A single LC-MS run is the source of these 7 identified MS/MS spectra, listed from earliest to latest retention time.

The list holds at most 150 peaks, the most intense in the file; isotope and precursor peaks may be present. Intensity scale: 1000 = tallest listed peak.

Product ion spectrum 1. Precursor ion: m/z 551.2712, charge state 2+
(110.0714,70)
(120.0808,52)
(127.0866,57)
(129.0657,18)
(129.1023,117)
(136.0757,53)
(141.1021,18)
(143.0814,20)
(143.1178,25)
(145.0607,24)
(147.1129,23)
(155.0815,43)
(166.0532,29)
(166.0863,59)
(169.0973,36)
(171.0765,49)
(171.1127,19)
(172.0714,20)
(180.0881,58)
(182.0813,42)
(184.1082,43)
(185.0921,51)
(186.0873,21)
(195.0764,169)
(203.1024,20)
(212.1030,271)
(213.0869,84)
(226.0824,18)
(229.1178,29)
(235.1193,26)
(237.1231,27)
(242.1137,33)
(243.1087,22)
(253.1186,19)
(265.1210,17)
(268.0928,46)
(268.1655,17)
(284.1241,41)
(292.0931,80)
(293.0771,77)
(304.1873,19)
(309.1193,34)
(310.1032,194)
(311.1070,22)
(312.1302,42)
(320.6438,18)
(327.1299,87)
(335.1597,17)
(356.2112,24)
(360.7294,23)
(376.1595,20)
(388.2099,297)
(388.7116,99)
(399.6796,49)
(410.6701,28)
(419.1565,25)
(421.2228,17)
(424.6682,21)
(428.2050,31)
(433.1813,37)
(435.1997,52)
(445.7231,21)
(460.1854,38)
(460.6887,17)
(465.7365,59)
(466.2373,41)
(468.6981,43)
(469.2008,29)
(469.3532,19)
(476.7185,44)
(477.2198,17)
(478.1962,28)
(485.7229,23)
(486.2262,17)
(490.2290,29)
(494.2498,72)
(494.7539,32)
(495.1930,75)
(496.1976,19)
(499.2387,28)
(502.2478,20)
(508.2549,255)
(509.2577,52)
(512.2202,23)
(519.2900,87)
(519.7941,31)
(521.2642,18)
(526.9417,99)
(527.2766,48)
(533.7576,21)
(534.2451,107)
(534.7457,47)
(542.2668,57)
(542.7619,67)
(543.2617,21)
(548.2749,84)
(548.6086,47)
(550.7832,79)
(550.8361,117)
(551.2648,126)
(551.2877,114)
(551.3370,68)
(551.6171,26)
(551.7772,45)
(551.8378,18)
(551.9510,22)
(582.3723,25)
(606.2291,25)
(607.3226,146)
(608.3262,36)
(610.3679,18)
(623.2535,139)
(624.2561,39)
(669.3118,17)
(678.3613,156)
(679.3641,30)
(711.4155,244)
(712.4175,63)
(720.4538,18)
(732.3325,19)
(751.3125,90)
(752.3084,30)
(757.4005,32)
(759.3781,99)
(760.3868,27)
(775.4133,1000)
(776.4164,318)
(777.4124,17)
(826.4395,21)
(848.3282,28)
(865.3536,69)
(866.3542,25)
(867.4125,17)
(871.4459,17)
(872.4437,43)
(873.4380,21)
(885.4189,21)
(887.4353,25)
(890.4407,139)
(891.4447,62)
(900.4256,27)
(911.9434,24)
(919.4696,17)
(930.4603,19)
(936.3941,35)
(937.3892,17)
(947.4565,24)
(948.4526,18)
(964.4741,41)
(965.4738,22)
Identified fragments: y_1+ +M[Oxidation] = 166.0532, y_2+ +V = 265.1210, y_3+ +R = 421.2228, y_4+ +S = 508.2549, y_5+ +V = 607.3226, y_6+ +A = 678.3613, y_7+ +P = 775.4133, y_7++ = 388.2099, y_8+ +D = 890.4407, y_8++ = 445.7231, y_9++ +P = 494.2498, b_2+ +NP = 212.1030, b_3+ +D = 327.1299, y_7-CH4SO+ = 711.4155, y_7-H2O+ = 757.4005, y_7-CH4SO++ = 356.2112, y_8-CH4SO+ = 826.4395, b_2-NH3+ = 195.0764, b_3-H2O+ = 309.1193, b_3-NH3+ = 310.1032, b_5-NH3+ = 478.1962, b_9-NH3+ = 919.4696, a_2+ = 184.1082, prec-H2O++ = 542.2668, prec-NH3++ = 542.7619, internal PA-CO = 141.1021, internal AV-CO = 143.1178, internal PA = 169.0973, internal AV = 171.1127, internal PD-CO = 185.0921, internal PD = 213.0869, internal PAV = 268.1655, internal DPA = 284.1241, internal PAVSRV = 610.3679, b_3-NH3+ M+1 = 311.1070, y_7++ M+1 = 388.7116, y_9++ M+1 = 494.7539, y_4+ M+1 = 509.2577, prec-NH3++ M+1 = 543.2617, y_5+ M+1 = 608.3262, y_6+ M+1 = 679.3641, y_7-CH4SO+ M+1 = 712.4175, y_7+ M+1 = 776.4164, y_8+ M+1 = 891.4447
Suggested sequence: NPDPAVSRVM[Oxidation]
Confidence: 99%
Elemental formula: C45H76N14O16S
Calculated mass: 1100.5284 Da
Bonds covered: 9 of 9
Taxon: Homo sapiens

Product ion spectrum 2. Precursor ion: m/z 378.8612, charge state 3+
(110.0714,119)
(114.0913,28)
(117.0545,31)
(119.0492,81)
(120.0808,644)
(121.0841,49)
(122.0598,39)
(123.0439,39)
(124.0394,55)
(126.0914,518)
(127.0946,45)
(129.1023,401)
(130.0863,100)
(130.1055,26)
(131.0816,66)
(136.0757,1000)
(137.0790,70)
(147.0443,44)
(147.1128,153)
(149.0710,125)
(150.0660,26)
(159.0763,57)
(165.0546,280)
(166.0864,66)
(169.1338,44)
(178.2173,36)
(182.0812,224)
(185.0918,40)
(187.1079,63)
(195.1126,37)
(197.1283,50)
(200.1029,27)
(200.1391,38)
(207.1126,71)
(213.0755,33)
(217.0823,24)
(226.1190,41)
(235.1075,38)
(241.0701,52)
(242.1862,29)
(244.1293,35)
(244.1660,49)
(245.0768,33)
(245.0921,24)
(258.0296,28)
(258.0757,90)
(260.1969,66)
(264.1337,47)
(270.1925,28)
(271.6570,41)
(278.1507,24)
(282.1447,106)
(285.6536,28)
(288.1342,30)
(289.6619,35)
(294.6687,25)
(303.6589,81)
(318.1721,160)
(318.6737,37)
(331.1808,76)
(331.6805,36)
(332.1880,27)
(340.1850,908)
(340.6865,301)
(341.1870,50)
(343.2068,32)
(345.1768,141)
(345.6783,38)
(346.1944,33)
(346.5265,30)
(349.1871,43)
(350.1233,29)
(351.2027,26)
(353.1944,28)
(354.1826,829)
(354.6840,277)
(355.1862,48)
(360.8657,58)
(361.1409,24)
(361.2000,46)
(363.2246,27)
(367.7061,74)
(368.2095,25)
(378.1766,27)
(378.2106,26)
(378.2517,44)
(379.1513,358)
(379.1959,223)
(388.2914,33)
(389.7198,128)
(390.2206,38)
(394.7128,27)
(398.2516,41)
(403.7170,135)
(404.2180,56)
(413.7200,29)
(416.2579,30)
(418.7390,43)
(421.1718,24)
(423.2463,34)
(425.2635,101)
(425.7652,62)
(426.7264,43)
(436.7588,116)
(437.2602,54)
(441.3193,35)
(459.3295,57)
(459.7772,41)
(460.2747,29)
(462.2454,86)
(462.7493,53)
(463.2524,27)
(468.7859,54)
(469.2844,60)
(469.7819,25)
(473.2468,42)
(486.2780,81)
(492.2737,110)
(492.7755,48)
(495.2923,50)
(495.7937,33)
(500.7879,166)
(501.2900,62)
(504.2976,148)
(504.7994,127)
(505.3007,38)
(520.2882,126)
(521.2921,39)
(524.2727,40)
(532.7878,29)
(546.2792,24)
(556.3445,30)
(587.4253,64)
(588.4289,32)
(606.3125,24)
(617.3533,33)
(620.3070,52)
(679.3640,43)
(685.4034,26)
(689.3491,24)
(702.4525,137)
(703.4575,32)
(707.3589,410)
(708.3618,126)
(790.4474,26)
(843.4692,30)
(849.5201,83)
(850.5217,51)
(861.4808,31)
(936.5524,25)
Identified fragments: y_1+ +Y = 182.0812, b_4+ = 473.2468, b_5++ +P = 285.6536, b_6+ +H = 707.3589, b_6++ = 354.1826, b_7++ +V = 403.7170, b_6-H2O+ = 689.3491, b_6-H2O++ = 345.1768, b_7-H2O++ = 394.7128, a_6+ = 679.3640, imm H = 110.0714, imm F = 120.0808, imm Y = 136.0757, imm F M+1 = 121.0841, imm Y M+1 = 137.0790, b_6-H2O++ M+1 = 345.6783, b_6++ M+1 = 354.6840, b_6++ M+2 = 355.1862, b_7++ M+1 = 404.2180, b_6+ M+1 = 708.3618
Suggested sequence: TQRSPHVFY
Confidence: 98%
Elemental formula: C52H75N15O14
Calculated mass: 1133.5618 Da
Bonds covered: 5 of 8
Taxon: Homo sapiens

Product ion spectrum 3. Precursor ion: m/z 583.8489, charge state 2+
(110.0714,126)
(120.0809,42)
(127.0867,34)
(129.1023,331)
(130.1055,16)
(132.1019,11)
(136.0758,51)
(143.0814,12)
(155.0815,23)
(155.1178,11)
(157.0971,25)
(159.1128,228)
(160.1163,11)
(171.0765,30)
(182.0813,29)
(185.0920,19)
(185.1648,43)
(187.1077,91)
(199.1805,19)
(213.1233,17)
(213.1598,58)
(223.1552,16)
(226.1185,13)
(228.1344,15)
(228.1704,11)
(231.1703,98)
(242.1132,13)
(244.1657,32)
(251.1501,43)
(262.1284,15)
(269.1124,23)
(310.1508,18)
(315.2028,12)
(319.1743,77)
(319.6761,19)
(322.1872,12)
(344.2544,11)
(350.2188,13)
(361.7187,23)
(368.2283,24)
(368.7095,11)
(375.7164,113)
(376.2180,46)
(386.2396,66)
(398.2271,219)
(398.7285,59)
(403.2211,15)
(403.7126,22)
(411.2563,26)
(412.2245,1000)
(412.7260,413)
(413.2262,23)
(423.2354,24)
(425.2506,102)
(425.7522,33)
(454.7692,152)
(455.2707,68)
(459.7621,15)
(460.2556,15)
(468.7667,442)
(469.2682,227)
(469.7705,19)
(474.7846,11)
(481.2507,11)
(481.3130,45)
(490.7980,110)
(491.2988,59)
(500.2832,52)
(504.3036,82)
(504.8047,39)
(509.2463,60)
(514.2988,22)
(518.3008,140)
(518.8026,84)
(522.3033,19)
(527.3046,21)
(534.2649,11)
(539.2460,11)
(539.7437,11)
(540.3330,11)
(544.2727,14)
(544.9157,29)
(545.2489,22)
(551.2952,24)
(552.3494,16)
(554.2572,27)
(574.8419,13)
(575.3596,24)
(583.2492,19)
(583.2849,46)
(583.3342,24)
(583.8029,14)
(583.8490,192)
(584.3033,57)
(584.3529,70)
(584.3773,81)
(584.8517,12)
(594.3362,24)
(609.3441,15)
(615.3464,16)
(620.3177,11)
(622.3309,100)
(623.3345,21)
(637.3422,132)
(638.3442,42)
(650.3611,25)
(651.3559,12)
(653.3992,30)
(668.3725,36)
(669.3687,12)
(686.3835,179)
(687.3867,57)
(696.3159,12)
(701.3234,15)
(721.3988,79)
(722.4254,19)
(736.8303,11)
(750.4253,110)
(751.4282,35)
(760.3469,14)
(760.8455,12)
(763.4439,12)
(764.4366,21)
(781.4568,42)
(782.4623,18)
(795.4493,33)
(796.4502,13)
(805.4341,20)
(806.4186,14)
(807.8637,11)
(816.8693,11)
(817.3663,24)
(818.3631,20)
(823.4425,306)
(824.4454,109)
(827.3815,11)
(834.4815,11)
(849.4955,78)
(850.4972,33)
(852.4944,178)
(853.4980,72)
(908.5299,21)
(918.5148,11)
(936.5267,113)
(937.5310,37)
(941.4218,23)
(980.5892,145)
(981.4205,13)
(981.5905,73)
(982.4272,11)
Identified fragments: y_1+ +L = 132.1019, y_2+ +V = 231.1703, y_3+ +I = 344.2544, y_4+ +H = 481.3130, y_5+ +A = 552.3494, y_6+ +T = 653.3992, y_7+ +Q = 781.4568, y_8+ +A = 852.4944, y_9+ +K = 980.5892, y_9++ = 490.7980, y_10++ +V = 540.3330, b_2+ +SV = 187.1077, b_3+ +K = 315.2028, b_4+ +A = 386.2396, b_5+ +Q = 514.2988, b_6+ +T = 615.3464, b_7+ +A = 686.3835, b_8+ +H = 823.4425, b_8++ = 412.2245, b_9+ +I = 936.5267, b_9++ = 468.7667, b_10++ +V = 518.3008, y_2-H2O+ = 213.1598, y_7-H2O+ = 763.4439, y_7-NH3+ = 764.4366, y_8-H2O+ = 834.4815, b_4-H2O+ = 368.2283, b_7-H2O+ = 668.3725, b_8-H2O+ = 805.4341, b_8-NH3+ = 806.4186, b_8-H2O++ = 403.2211, b_8-NH3++ = 403.7126, b_9-H2O+ = 918.5148, b_9-H2O++ = 459.7621, b_9-NH3++ = 460.2556, a_2+ = 159.1128, a_8+ = 795.4493, a_9+ = 908.5299, prec-H2O++ = 574.8419, prec++ = 583.8490, internal HI-CO = 223.1552, internal VK = 228.1704, internal HI = 251.1501, internal TAH = 310.1508, internal AHI = 322.1872, internal HIV = 350.2188, internal TAHI = 423.2354, imm H = 110.0714, a_2+ M+1 = 160.1163, b_8++ M+1 = 412.7260, b_8++ M+2 = 413.2262, b_9++ M+1 = 469.2682, b_9++ M+2 = 469.7705, y_9++ M+1 = 491.2988, b_10++ M+1 = 518.8026, prec++ M+1 = 584.3529, prec++ M+2 = 584.8517, b_7+ M+1 = 687.3867, y_7+ M+1 = 782.4623, a_8+ M+1 = 796.4502, b_8+ M+1 = 824.4454, y_8+ M+1 = 853.4980, b_9+ M+1 = 937.5310, y_9+ M+1 = 981.5905
Suggested sequence: SVKAQTAHIVL
Confidence: 99%
Elemental formula: C52H91N15O15
Calculated mass: 1165.6819 Da
Bonds covered: 10 of 10
Taxon: Homo sapiens

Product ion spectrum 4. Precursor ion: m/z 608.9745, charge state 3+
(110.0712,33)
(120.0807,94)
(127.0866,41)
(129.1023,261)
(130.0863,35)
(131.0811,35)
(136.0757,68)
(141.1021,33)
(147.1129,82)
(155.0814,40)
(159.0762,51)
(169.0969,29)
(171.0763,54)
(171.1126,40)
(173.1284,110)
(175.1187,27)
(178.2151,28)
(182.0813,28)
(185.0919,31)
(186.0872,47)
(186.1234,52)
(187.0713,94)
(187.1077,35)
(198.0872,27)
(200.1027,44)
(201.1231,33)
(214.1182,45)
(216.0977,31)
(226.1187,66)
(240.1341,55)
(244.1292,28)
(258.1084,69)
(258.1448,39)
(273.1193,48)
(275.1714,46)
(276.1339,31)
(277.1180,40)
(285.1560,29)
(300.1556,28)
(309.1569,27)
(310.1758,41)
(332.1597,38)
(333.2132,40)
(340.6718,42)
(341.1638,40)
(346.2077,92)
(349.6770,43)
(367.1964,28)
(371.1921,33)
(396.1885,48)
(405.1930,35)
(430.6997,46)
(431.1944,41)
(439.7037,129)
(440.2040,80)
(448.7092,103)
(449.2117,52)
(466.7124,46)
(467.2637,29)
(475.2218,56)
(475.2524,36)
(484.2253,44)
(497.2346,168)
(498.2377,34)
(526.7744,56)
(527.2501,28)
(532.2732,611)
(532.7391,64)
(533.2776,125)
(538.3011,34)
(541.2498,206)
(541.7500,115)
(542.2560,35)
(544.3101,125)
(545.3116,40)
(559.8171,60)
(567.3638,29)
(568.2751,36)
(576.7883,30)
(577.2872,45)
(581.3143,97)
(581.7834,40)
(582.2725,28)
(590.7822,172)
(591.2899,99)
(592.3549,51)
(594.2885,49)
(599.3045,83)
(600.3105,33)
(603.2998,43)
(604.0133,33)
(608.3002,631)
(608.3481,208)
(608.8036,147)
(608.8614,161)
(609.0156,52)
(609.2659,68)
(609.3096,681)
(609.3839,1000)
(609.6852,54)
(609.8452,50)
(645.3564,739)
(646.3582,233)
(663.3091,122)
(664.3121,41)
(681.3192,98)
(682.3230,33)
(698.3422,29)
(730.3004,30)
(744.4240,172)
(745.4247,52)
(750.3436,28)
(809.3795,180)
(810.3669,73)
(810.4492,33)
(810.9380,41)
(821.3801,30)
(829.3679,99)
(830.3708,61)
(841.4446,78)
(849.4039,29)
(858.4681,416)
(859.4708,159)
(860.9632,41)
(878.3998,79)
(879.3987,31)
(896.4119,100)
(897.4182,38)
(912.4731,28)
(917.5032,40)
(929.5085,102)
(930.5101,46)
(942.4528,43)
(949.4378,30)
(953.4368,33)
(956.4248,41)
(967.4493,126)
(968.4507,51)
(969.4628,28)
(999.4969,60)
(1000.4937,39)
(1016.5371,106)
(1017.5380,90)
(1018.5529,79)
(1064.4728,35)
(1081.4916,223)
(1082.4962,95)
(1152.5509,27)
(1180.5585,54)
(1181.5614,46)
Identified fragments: y_7+ = 809.3795, y_8+ +S = 896.4119, y_10+ +AN = 1081.4916, y_11+ +V = 1180.5585, b_2+ +AD = 187.0713, b_5+ +VFV = 532.2732, b_6+ +L = 645.3564, b_7+ +V = 744.4240, b_9+ +AN = 929.5085, b_10+ +S = 1016.5371, y_4-NH3+ = 475.2218, y_6-NH3+ = 663.3091, y_8-H2O+ = 878.3998, y_10-NH3+ = 1064.4728, b_9-NH3+ = 912.4731, b_10-NH3+ = 999.4969, a_2+ = 159.0762, a_3+ = 258.1448, prec-NH3+++ = 603.2998, internal ANS = 273.1193, internal VAN = 285.1560, imm F = 120.0807, b_5+ M+1 = 533.2776, b_6+ M+1 = 646.3582, y_6-NH3+ M+1 = 664.3121, b_7+ M+1 = 745.4247, y_8-H2O+ M+1 = 879.3987, y_8+ M+1 = 897.4182, b_9+ M+1 = 930.5101, b_10-NH3+ M+1 = 1000.4937, b_10+ M+1 = 1017.5380, y_10+ M+1 = 1082.4962, y_11+ M+1 = 1181.5614
Suggested sequence: ADVFVLVANSESTLMQT
Confidence: 85%
Other candidates: another sequence or form (15%)
Elemental formula: C79H129N19O28S
Calculated mass: 1823.8975 Da
Bonds covered: 6 of 16
Taxon: Homo sapiens

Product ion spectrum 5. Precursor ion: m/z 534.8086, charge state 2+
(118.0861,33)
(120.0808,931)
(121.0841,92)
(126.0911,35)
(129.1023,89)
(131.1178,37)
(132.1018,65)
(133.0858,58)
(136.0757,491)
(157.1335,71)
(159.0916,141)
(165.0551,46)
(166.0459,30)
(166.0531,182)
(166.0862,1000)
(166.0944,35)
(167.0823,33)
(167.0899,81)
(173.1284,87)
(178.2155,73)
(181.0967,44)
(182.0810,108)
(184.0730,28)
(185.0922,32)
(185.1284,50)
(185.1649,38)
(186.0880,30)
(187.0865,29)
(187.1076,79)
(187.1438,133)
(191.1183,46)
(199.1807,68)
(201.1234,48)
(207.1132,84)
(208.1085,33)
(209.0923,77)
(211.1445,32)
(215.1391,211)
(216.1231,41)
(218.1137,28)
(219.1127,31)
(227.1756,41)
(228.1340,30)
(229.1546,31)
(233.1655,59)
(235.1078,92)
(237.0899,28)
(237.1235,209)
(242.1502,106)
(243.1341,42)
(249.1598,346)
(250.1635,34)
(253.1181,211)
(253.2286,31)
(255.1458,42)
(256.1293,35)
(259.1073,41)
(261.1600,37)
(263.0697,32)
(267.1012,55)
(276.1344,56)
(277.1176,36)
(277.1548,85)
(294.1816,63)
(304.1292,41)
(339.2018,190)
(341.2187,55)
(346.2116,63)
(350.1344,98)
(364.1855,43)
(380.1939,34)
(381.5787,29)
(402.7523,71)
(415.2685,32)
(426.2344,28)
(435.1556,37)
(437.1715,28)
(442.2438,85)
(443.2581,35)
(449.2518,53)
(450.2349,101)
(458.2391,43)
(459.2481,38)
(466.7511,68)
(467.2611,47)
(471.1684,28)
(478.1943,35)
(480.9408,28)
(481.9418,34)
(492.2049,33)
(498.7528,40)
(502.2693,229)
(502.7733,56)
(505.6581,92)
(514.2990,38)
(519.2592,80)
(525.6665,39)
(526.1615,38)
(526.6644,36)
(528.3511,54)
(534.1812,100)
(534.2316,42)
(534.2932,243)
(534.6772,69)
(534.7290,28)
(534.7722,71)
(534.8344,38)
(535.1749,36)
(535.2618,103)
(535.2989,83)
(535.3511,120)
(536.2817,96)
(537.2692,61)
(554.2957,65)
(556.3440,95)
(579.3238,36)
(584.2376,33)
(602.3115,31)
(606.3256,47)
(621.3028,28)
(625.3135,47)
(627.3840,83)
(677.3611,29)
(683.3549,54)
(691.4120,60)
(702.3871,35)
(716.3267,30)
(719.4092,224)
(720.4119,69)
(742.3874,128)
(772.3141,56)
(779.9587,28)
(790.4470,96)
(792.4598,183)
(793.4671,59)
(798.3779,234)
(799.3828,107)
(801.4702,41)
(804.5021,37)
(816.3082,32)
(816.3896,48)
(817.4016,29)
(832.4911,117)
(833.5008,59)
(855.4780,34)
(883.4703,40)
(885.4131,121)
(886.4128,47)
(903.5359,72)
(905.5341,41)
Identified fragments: y_1+ +F = 166.0862, y_2+ +A = 237.1235, y_7+ = 792.4598, b_2+ +YL = 277.1548, b_3+ +S = 364.1855, b_5+ +KN = 606.3256, b_6+ +I = 719.4092, b_7+ +L = 832.4911, b_8+ +A = 903.5359, y_2-H2O+ = 219.1127, b_6-NH3+ = 702.3871, b_8-H2O++ = 443.2581, a_2+ = 249.1598, a_6+ = 691.4120, a_7+ = 804.5021, internal NIL = 341.2187, imm F = 120.0808, imm Y = 136.0757, imm F M+1 = 121.0841, y_1+ M+1 = 167.0899, a_2+ M+1 = 250.1635, b_6+ M+1 = 720.4119, y_7+ M+1 = 793.4671, b_7+ M+1 = 833.5008
Suggested sequence: YLSKNILAF
Confidence: 99%
Elemental formula: C52H81N11O13
Calculated mass: 1067.6015 Da
Bonds covered: 6 of 8
Taxon: Homo sapiens

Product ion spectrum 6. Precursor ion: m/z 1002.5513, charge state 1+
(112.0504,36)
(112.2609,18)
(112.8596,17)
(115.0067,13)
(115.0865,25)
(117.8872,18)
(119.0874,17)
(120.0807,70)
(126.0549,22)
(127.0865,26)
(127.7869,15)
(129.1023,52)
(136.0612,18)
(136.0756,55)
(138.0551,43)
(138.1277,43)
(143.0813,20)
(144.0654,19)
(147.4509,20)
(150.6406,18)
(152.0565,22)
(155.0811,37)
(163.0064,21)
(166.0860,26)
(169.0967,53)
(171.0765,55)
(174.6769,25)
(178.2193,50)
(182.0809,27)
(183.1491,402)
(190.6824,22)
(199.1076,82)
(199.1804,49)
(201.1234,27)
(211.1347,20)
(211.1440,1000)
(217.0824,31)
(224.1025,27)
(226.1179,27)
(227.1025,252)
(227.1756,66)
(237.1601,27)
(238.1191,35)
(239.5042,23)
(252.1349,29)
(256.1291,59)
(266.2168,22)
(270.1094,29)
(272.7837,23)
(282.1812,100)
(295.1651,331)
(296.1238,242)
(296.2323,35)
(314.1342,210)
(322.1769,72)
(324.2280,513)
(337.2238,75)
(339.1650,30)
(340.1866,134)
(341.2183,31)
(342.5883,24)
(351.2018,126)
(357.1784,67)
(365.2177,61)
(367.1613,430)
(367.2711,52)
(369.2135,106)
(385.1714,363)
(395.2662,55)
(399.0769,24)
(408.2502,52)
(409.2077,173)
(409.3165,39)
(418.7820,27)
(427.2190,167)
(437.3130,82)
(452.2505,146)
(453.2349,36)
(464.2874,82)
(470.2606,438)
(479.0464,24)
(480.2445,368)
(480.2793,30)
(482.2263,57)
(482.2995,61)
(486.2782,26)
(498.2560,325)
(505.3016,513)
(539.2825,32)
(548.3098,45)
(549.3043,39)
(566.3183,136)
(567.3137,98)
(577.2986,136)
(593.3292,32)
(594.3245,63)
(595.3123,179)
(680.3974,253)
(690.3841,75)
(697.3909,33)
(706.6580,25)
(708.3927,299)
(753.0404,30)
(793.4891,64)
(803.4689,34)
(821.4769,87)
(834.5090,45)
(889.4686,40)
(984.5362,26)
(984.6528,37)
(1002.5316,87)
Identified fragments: y_1+ +Y = 182.0809, y_2+ +I = 295.1651, y_3+ +L = 408.2502, y_4+ +P = 505.3016, y_8+ = 889.4686, b_2+ +LP = 211.1440, b_3+ +E = 340.1866, b_4+ +S = 427.2190, b_5+ +A = 498.2560, b_6+ +P = 595.3123, b_7+ +L = 708.3927, b_8+ +I = 821.4769, b_4-H2O+ = 409.2077, b_5-H2O+ = 480.2445, b_6-H2O+ = 577.2986, b_7-H2O+ = 690.3841, b_8-H2O+ = 803.4689, a_2+ = 183.1491, a_5+ = 470.2606, a_6+ = 567.3137, a_7+ = 680.3974, prec-H2O+ = 984.5362, internal AP = 169.0967, internal PE-CO = 199.1076, internal LI-CO = 199.1804, internal ES = 217.0824, internal PE = 227.1025, internal LI = 227.1756, internal SAP-H2O = 238.1191, internal SAP = 256.1291, internal APL = 282.1812, internal PES-H2O = 296.1238, internal PES = 314.1342, internal PLI = 324.2280, internal SAPL = 369.2135, internal PESA = 385.1714, internal APLI = 395.2662, internal PESAP = 482.2263, imm Y = 136.0756
Suggested sequence: LPESAPLIY
Confidence: 99%
Elemental formula: C48H75N9O14
Calculated mass: 1001.5433 Da
Bonds covered: 8 of 8
Taxon: Homo sapiens

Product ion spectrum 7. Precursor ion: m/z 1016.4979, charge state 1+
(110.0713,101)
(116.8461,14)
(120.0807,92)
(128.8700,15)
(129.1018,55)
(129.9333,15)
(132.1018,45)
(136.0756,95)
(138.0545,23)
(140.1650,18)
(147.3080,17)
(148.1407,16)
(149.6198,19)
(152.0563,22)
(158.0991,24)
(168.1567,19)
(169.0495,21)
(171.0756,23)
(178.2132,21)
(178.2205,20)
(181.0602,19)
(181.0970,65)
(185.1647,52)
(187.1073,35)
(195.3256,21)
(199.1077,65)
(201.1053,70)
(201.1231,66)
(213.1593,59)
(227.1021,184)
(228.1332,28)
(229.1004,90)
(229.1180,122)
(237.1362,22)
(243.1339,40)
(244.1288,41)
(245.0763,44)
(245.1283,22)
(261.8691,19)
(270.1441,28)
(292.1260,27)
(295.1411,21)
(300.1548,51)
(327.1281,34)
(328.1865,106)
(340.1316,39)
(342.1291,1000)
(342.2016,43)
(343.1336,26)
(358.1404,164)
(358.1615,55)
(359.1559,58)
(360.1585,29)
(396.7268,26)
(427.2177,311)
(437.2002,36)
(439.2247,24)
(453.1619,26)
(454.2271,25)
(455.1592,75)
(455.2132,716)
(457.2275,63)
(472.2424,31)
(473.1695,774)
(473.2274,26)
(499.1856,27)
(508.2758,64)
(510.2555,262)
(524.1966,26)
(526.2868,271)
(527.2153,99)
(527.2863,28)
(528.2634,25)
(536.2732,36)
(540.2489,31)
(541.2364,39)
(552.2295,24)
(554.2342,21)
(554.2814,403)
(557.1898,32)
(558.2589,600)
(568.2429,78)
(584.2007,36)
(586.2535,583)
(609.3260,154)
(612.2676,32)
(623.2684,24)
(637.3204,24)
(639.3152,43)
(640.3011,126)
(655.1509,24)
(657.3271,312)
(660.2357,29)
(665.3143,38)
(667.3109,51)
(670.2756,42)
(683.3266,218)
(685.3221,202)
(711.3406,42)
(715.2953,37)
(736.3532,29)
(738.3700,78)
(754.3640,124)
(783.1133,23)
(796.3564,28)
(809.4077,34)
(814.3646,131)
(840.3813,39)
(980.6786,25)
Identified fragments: y_1+ +L = 132.1018, b_2+ +MP = 229.1004, b_3+ +E = 358.1404, b_4+ +D = 473.1695, b_5+ +L = 586.2535, b_6+ +V = 685.3221, b_7+ +E = 814.3646, b_4-H2O+ = 455.1592, b_5-H2O+ = 568.2429, b_6-H2O+ = 667.3109, b_7-H2O+ = 796.3564, a_2+ = 201.1053, a_5+ = 558.2589, a_6+ = 657.3271, internal VEA = 300.1548, internal DLV = 328.1865, internal PED = 342.1291, internal LVE = 342.2016, internal EDL = 358.1615, internal PEDL = 455.2132, internal EDLV = 457.2275, internal PEDLV = 554.2814, internal PEDLVE = 683.3266, internal PED M+1 = 343.1336
Suggested sequence: MPEDLVEAL
Confidence: 99%
Elemental formula: C44H73N9O16S
Calculated mass: 1015.4896 Da
Bonds covered: 7 of 8
Taxon: Homo sapiens

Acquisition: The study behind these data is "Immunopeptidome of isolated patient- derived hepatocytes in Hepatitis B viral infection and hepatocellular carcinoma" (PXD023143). Species: Homo sapiens. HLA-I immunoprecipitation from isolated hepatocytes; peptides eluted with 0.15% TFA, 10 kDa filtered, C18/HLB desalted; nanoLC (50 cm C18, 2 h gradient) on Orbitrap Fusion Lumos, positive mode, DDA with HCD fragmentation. Experimental condition: extract: HLA-I bound peptides (immunoprecipitation). Which protease was used? None; the peptides were measured undigested. Recorded with HCD fragmentation (instrument: Orbitrap Fusion Lumos).